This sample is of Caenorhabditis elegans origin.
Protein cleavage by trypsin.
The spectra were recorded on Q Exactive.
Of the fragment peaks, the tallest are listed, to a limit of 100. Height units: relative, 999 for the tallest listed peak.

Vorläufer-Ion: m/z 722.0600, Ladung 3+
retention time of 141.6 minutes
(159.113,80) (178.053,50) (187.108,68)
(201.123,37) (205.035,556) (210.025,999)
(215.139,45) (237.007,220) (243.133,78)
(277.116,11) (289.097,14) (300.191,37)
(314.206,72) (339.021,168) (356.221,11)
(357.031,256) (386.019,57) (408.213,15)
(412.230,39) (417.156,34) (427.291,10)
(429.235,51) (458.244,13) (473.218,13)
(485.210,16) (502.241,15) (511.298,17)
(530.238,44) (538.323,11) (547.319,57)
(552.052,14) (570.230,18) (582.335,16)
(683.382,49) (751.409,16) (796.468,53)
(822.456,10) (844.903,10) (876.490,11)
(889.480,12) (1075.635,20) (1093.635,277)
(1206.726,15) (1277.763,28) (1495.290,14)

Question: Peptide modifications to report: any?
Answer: Affirmative: carbamidomethylation on C7.

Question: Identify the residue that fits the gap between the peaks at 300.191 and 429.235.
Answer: A difference of 129.044 is observed; it matches glutamate (E), residue mass 129.043.

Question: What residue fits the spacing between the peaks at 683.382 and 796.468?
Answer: The step is 113.086; leucine or isoleucine (L/I) has residue mass 113.084 and matches it.

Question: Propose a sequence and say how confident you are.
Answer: SVLELGC[Carbamidomethyl]GAALPSILTAVHGAK
Confidence: high, 90%

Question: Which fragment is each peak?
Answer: y11 = 1093.635, a2 = 159.113, internal SIL = 314.206, b2 = 187.108, y11 2+ = 547.319, y8 = 796.468, b4 = 429.235, y7 = 683.382, y4 = 412.230, y2-NH3 = 201.123, b3 = 300.191, y13 = 1277.763, y11-H2O = 1075.635, y5 = 511.298, y6 = 582.335, y12 = 1206.726, internal C[Carbamidomethyl]GA = 289.097